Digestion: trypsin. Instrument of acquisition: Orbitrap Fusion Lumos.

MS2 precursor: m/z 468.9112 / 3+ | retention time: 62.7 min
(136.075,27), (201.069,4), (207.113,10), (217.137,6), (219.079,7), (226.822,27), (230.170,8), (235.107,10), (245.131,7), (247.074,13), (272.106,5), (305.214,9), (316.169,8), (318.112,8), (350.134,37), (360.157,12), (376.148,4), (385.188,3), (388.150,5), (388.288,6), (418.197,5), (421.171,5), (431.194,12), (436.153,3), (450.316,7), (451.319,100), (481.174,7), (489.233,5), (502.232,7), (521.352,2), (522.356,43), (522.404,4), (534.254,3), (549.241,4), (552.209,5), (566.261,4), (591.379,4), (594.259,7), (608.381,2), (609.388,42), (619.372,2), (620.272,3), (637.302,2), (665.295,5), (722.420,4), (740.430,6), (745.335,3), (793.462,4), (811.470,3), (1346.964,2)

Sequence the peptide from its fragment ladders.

Precursor m/z 468.9112 at 3+ works out to 1403.712 Da neutral mass.

y series read C-terminus first; origin at water plus a proton (19.018):
y1 451.319: +432.301 = K(+304.21)
y2 522.356: +71.037 = A
y3 609.388: +87.032 = S
y4 740.430: +131.042 = M
y5 811.470: +71.040 = A
The last y ion falls 593.25 short of MH+, which corresponds to residues left unassigned

b series, N-terminal residue first, counted from a proton (1.007):
b2 235.107: +234.100 = tentatively A + Y, or F + S, or H + P, order unknown
b3 350.134: +115.027 = D
b4 481.174: +131.040 = M
b5 594.259: +113.085 = L/I
b6 665.295: +71.036 = A

Sequence with mass gaps: <gap 234.100>DMLAMSAK[TMTpro]. I and L are not distinguished.

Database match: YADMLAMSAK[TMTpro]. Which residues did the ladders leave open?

YA weighs 234.100, for the gap of 234.100.
Total: 1403.711 Da calculated, 1403.712 Da from the precursor.

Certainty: confident, 99%
Fragment annotation: 136.075 -> Y immonium | 201.069 -> internal-MS-H2O | 207.113 -> a2 | 217.137 -> internal-ML-CO | 219.079 -> internal-MS | 235.107 -> b2 | 245.131 -> internal-ML | 247.074 -> internal-DM | 305.214 -> intact tag | 316.169 -> internal-MLA | 318.112 -> internal-ADM | 350.134 -> b3 | 360.157 -> internal-DML | 431.194 -> internal-ADML | 451.319 -> y1 | 481.174 -> b4 | 522.356 -> y2 | 566.261 -> a5 | 591.379 -> y3-H2O | 594.259 -> b5 | 609.388 -> y3 | 637.302 -> a6 | 665.295 -> b6 | 722.420 -> y4-H2O | 740.430 -> y4 | 793.462 -> y5-H2O | 811.470 -> y5